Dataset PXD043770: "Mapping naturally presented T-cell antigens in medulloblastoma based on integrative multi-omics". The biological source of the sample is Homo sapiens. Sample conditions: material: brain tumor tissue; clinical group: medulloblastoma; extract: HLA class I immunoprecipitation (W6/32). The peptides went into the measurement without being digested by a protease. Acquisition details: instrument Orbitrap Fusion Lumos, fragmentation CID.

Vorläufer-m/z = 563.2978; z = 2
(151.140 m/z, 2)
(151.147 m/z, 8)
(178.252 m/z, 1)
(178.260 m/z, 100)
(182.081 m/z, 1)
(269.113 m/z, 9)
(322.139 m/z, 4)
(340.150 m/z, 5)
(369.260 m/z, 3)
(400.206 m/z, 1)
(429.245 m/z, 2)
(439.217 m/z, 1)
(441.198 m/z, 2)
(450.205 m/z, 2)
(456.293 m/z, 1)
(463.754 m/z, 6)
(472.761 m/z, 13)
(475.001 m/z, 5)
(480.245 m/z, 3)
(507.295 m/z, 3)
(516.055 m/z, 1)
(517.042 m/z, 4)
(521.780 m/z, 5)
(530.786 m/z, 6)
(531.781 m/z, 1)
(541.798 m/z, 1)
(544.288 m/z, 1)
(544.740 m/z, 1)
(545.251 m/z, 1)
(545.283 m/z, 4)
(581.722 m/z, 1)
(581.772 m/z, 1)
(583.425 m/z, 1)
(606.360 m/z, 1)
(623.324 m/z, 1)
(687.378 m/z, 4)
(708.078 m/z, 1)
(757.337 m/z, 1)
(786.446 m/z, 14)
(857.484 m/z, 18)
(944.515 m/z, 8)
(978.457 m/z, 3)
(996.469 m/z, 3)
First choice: RVISSGSVASY
Confidence: firm, 99%
Other candidates: none
Formula: C48H80N14O17 | Monoisotopic mass: 1124.5826 Da | Precursor error: -1.4 ppm | Matched intensity: 35% | Bond coverage: 6 of 10 | Protein's organism: Homo sapiens | Neutral mass: 1124.581 Da | Order taken from the database: R1-I3, S5-S7
Matched peaks:
(151.140 m/z, 2) [none]
(151.147 m/z, 8) [none]
(178.252 m/z, 1) [none]
(178.260 m/z, 100) [none]
(182.081 m/z, 1) [y1]
(269.113 m/z, 9) [y2]
(322.139 m/z, 4) [y3-H2O]
(340.150 m/z, 5) [y3]
(369.260 m/z, 3) [b3]
(400.206 m/z, 1) [none]
(429.245 m/z, 2) [b9++]
(439.217 m/z, 1) [y4]
(441.198 m/z, 2) [none]
(450.205 m/z, 2) [none]
(456.293 m/z, 1) [b4]
(463.754 m/z, 6) [b10-H2O++]
(472.761 m/z, 13) [b10++]
(475.001 m/z, 5) [none]
(480.245 m/z, 3) [none]
(507.295 m/z, 3) [none]
(516.055 m/z, 1) [none]
(517.042 m/z, 4) [none]
(521.780 m/z, 5) [none]
(530.786 m/z, 6) [none]
(531.781 m/z, 1) [none]
(541.798 m/z, 1) [none]
(544.288 m/z, 1) [none]
(544.740 m/z, 1) [none]
(545.251 m/z, 1) [none]
(545.283 m/z, 4) [none]
(581.722 m/z, 1) [none]
(581.772 m/z, 1) [none]
(583.425 m/z, 1) [none]
(606.360 m/z, 1) [none]
(623.324 m/z, 1) [none]
(687.378 m/z, 4) [b7]
(708.078 m/z, 1) [none]
(757.337 m/z, 1) [y8]
(786.446 m/z, 14) [b8]
(857.484 m/z, 18) [b9]
(944.515 m/z, 8) [b10]
(978.457 m/z, 3) [none]
(996.469 m/z, 3) [none]